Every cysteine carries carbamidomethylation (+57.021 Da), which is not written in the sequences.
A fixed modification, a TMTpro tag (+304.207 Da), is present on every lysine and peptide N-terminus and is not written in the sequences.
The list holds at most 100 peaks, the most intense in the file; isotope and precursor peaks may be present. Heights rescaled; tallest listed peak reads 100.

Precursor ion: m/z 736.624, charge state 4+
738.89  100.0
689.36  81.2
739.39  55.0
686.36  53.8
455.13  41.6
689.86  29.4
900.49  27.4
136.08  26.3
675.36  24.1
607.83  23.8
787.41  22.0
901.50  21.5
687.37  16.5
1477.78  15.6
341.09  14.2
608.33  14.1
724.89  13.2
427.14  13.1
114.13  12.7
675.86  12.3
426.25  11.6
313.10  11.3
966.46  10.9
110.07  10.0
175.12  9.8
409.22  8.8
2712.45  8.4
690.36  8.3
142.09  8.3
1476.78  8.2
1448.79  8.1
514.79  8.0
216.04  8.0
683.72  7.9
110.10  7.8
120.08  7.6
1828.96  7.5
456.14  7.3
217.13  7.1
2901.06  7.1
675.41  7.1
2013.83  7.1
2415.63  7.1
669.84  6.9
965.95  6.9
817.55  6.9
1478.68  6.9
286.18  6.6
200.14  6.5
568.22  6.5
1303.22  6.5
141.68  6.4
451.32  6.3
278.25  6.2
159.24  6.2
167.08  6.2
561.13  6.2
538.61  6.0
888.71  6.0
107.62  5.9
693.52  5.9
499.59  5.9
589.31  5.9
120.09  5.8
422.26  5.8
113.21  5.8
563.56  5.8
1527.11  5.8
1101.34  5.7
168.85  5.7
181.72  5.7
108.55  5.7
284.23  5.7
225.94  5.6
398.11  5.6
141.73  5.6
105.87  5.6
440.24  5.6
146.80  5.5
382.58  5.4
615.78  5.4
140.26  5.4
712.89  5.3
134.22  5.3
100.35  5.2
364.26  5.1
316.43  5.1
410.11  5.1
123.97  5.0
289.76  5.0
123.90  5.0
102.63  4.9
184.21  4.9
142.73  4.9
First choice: VRDPAGQEGYVPY[+79.9663]NILTPYPGPR 99%
Modifications: phosphorylation on Y13; Elemental formula: C125[13C]7H201N32[15N]2O40P; Calculated mass: 2942.4652 Da; Matched intensity: 59%; Backbone bonds with an ion: 12 of 22; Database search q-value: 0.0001; From protein: Epidermal growth factor receptor kinase substrate 8-like protein 1 (EPS8L1, Q8TE68); Protein positions: 517-539; Precursor neutral mass: 2942.467 Da; Residues whose order the peaks leave open: V1-D3, P4-Q7, E8-G9, P12-N14, P20-P22
Fragment assignments: y1 at 175.12; y4 at 426.25; y5 at 589.31; y6 at 686.36; y7 at 787.41; y8 at 900.49; b3 at 675.41; b7++ at 514.79; b9++ at 607.83; b10++ at 689.36; b11 at 1476.78; b11++ at 738.89; b14++ at 965.95; y4-NH3 at 409.22; a11 at 1448.79; int. PY[+79.9663]-CO at 313.10; int. PY[+79.9663] at 341.09; int. PY[+79.9663]N at 455.13; int. PY[+79.9663]NI at 568.22; imm(Y) at 136.08; imm(Y(ph)) at 216.04; int. PY[+79.9663]N iso1 at 456.14; b9++ iso1 at 608.33; y6 iso1 at 687.37; b10++ iso1 at 689.86; b10++ iso2 at 690.36; b11++ iso1 at 739.39; y8 iso1 at 901.50; b14++ iso1 at 966.46

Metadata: Sample origin: Homo sapiens. Tyrosine phosphoproteome profiling of tyrosine kinase-driven non-small cell lung cancer cell lines that are tolerant or sensitive to genotype-matched kinase inhibitors (MET, ALK, EGFR), comparing basal and inhibitor-treated phosphotyrosine signaling. Each run is one TMTpro multiplex combining several cell lines and treatment conditions for one driver kinase. Sample conditions: material: cultured cancer cells; medium: RPMI-1640 with 10% FBS; extract: phosphotyrosine peptide immunoprecipitation then Fe-NTA enrichment. For digestion, trypsin was used. Instrument: Orbitrap Exploris 480 (fragmentation by HCD).